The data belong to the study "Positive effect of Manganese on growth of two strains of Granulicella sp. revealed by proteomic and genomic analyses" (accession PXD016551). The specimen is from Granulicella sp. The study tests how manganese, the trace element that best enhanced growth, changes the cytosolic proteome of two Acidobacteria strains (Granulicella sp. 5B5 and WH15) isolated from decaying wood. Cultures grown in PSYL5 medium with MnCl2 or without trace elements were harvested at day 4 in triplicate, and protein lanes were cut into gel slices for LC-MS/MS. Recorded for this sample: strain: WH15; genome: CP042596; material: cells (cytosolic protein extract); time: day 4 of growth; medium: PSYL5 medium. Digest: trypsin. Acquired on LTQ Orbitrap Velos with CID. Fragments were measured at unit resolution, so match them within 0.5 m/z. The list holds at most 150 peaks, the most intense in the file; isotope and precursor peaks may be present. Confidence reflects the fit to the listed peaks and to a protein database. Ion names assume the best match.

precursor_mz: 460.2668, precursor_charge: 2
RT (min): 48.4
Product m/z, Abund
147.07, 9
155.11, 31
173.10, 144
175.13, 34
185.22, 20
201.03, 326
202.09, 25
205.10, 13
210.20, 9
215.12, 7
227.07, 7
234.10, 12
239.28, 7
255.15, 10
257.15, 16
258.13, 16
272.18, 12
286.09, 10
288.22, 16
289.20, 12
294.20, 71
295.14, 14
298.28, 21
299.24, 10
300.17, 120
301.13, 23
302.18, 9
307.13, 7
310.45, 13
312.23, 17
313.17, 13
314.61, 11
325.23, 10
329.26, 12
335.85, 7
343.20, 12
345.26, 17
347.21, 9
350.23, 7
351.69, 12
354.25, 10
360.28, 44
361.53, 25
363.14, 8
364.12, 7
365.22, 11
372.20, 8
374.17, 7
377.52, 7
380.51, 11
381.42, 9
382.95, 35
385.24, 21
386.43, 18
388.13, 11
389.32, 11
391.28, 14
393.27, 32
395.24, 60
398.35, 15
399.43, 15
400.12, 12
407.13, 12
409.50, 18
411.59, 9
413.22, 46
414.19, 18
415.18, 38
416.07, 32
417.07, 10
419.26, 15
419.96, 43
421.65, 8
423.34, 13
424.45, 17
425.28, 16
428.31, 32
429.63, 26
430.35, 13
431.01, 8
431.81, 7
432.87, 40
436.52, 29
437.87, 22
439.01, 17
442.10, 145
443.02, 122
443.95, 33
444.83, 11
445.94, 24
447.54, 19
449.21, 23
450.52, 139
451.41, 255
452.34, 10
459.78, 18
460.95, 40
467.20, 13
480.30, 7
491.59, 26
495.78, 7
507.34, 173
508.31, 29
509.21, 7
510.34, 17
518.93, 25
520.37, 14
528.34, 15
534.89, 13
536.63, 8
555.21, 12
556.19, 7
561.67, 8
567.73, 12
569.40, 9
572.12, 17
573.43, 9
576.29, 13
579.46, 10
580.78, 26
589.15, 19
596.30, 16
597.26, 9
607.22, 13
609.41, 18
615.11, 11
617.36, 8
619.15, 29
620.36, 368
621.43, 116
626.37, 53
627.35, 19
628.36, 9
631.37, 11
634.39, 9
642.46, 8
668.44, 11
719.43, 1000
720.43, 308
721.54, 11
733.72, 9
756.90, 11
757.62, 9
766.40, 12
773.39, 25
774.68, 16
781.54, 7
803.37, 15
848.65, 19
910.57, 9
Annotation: 173.10 [a2], 201.03 [b2], 294.20 [y2], 300.17 [b3], 360.28 [y6^2], 385.24 [a4], 393.27 [y3], 395.24 [b4-H2O], 413.22 [b4], 414.19 [b4 13C], 451.41 [precursor-H2O^2], 507.34 [y4], 508.31 [y4 13C], 620.36 [y5], 621.43 [y5 13C], 626.37 [b6], 627.35 [b6 13C], 719.43 [y6], 720.43 [y6 13C], 773.39 [b7]
Candidate: AEVLNVFK
Confidence in the match: 99%
Alternatives: none found
Modified residues: none | Chemical formula: C43H70N10O12 | Theoretical neutral mass: 918.5175 Da | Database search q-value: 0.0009